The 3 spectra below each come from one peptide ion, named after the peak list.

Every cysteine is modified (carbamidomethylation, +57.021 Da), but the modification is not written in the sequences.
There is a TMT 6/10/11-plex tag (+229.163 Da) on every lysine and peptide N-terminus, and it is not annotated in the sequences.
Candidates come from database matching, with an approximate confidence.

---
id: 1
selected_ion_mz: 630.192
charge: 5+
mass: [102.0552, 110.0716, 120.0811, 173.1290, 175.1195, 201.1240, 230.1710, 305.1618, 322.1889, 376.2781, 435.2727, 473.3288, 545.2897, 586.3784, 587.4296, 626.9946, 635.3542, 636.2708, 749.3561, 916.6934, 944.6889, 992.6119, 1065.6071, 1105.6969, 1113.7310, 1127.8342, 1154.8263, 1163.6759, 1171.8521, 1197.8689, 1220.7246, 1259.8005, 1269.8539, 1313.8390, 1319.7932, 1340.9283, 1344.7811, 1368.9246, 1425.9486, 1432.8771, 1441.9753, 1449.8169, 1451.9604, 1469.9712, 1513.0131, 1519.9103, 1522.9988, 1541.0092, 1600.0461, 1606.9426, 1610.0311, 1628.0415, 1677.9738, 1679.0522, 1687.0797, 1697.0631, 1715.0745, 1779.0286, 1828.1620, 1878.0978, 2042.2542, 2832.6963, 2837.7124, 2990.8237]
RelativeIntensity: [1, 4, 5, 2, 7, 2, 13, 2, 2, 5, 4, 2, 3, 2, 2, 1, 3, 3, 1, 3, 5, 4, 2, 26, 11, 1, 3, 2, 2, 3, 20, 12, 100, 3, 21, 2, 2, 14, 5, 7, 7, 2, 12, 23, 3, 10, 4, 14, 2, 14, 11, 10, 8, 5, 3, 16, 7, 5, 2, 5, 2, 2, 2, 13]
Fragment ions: 102.06 is imm. E, 120.08 is imm. F, 173.13 is internal VT-CO, 175.12 is y1, 201.12 is internal VT, 230.17 is intact tag, 305.16 is y2-NH3, 322.19 is y2, 435.27 is y3, 586.38 is internal DLK, 587.43 is b1, 635.35 is y5, 916.69 is a2, 944.69 is b2, 992.61 is y6, 1105.70 is y7, 1154.83 is b4, 1220.72 is y8, 1269.85 is b5, 1319.79 is y9, 1340.93 is a6, 1368.92 is b6, 1432.88 is y10, 1441.98 is a7, 1451.96 is b7-H2O, 1469.97 is b7, 1513.01 is a8, 1519.91 is y11, 1523.00 is b8-H2O, 1541.01 is b8, 1600.05 is a9, 1606.94 is y12, 1610.03 is b9-H2O, 1628.04 is b9, 1677.97 is y13, 1687.08 is a10, 1697.06 is b10-H2O, 1715.07 is b10, 1779.03 is y14, 1828.16 is b11, 1878.10 is y15, 2042.25 is b13
Possible peptides:
#1 KKPLDVTASSLVDLKAELFR, 99%
Elemental formula: C133[13C]16H252N30[15N]4O38 | Bonds covered: 17 of 19 | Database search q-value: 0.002 | From protein: Coiled-coil domain-containing protein 174 (CCDC174, Q6PII3)

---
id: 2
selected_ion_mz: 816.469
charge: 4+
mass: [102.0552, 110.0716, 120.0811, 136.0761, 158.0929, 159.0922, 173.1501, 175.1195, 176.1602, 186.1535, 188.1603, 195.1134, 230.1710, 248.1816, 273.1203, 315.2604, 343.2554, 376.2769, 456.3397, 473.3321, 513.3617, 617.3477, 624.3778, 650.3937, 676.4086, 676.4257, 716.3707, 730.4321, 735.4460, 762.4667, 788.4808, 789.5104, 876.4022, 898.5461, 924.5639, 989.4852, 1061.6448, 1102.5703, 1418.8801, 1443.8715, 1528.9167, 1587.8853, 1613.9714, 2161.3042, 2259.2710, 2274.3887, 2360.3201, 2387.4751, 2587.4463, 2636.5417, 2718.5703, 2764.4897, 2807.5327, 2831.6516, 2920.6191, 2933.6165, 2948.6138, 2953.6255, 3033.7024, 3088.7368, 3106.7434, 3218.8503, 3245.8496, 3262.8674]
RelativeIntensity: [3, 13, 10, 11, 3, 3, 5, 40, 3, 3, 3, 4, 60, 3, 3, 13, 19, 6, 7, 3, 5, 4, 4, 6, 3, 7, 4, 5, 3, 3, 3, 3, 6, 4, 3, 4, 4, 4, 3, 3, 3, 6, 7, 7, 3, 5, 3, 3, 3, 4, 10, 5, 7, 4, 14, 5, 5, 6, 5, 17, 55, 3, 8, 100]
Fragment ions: 102.06 is imm. E, 136.08 is imm. Y, 158.09 is y1-NH3, 175.12 is y1, 230.17 is intact tag, 273.12 is y2-NH3, 315.26 is a1, 343.26 is b1, 456.34 is b2, 513.36 is b3, 676.43 is b4, 716.37 is y8, 789.51 is b5, 876.40 is y9, 989.49 is y10, 1102.57 is y11, 1418.88 is b9, 1528.92 is b10-H2O, 1587.89 is y14, 2161.30 is b14, 2259.27 is y18, 2274.39 is b15, 2360.32 is y19, 2387.48 is b16, 2587.45 is y21, 2718.57 is b20, 2807.53 is y23, 2831.65 is b21, 2920.62 is y24, 3088.74 is b24, 3262.87 is prec
Possible peptides:
#1 ILGYINTGKQEGAKLLCGGGIAADR, 99%
Elemental formula: C135[13C]12H247N36[15N]3O41S | Bonds covered: 16 of 24 | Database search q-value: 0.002 | From protein: Aldehyde dehydrogenase, mitochondrial (ALDH2, P05091)

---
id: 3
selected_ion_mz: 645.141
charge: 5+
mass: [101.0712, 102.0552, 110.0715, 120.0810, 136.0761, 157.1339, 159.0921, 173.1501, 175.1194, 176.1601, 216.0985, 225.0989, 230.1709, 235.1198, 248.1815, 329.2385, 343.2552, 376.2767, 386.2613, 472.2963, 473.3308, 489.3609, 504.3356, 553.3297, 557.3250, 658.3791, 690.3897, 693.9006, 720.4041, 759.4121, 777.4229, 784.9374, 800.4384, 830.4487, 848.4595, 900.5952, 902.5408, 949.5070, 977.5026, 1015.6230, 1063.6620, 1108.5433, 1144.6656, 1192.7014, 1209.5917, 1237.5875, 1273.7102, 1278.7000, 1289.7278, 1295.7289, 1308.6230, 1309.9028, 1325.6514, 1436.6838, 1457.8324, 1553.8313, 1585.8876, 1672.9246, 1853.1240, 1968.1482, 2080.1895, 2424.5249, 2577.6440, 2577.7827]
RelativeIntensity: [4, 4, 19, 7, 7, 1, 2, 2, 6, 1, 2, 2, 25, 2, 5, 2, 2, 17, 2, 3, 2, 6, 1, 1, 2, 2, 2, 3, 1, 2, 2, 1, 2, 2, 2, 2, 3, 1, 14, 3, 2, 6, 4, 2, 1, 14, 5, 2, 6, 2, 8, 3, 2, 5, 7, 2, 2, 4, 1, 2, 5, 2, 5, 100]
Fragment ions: 101.07 is imm. Q, 102.06 is imm. E, 110.07 is imm. H, 175.12 is y1, 230.17 is intact tag, 329.24 is b1, 553.33 is b3, 690.39 is b4, 693.90 is y10++, 759.41 is b5-H2O, 777.42 is b5, 784.94 is y12-NH3++, 830.45 is b6-H2O, 848.46 is b6, 902.54 is y6, 949.51 is a7, 977.50 is b7, 1015.62 is y7, 1108.54 is b8, 1144.67 is y8, 1209.59 is a9, 1237.59 is b9, 1273.71 is y9, 1308.62 is b10, 1436.68 is b11, 1457.83 is y11, 1585.89 is y12, 1672.92 is y13
Possible peptides:
#1 VHSHSAEMEAQLSQALEELGGQKQR, 99%
Elemental formula: C130[13C]8H227N39[15N]2O45S | Bonds covered: 19 of 24 | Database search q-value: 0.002 | From protein: Mitotic spindle assembly checkpoint protein MAD1 (MAD1L1, Q9Y6D9)

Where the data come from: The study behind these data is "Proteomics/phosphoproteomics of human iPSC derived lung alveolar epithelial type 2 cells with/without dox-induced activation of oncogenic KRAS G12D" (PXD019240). The sample is from Homo sapiens. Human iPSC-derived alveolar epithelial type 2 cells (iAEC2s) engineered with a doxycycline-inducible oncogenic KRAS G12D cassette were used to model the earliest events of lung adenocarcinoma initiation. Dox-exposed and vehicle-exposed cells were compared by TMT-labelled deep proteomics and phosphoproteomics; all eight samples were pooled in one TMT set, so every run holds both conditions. Protease: trypsin. These spectra were measured on Q Exactive HF-X. Fragment peaks have been charge-reduced to 1+ wherever their charge could be determined.